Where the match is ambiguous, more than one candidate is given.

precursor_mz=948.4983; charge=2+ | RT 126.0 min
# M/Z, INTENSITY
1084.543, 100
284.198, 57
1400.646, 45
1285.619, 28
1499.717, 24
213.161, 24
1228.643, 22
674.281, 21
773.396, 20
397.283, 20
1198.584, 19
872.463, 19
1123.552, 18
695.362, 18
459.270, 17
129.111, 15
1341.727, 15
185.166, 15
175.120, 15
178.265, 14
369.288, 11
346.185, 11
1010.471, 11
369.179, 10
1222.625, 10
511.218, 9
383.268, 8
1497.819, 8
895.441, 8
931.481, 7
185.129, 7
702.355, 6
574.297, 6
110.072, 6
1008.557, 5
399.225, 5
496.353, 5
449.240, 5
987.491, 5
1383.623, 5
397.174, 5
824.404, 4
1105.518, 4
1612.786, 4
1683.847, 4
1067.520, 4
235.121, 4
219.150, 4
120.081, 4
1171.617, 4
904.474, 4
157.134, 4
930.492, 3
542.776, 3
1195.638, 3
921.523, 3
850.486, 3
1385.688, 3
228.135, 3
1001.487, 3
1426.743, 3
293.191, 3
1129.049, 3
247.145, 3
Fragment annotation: 175.120 (y(1)); 346.185 (y(3)); 459.270 (y(4)); 574.297 (y(5)); 702.355 (y(6)); 773.396 (y(7)); 872.463 (y(8)); 987.491 (y(9)); 1084.543 (y(10)); 542.776 (y(10)++); 1198.584 (y(11)); 1285.619 (y(12)); 1400.646 (y(13)); 1499.717 (y(14)); 1612.786 (y(15)); 1683.847 (y(16)); 213.161 (b(2)); 284.198 (b(3)); 397.283 (b(4)); 496.353 (b(5)); 1067.520 (y(10)-NH3); 1383.623 (y(13)-NH3); 185.166 (a(2)); 369.288 (a(4)); 157.134 (int(AL-CO)); 185.129 (int(AL)); 383.268 (int(VALV)); 399.225 (int(ALVD))
Proposed peptide: IVALVDSNPDVAQDIGNR (99%)
Modified residues: none
Chemical formula: C80H134N24O29
Precursor error: +3.8 ppm
Intensity explained: 65%
Backbone bonds with an ion: 15 of 17
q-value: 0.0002
Precursor neutral mass: 1894.982 Da

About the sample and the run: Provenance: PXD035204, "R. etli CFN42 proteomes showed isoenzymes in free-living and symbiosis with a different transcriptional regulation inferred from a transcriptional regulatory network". The sample comes from Rhizobium etli CFN 42. Protein cleavage by trypsin. The peptide ions were fragmented by HCD; the mass spectrometer was LTQ.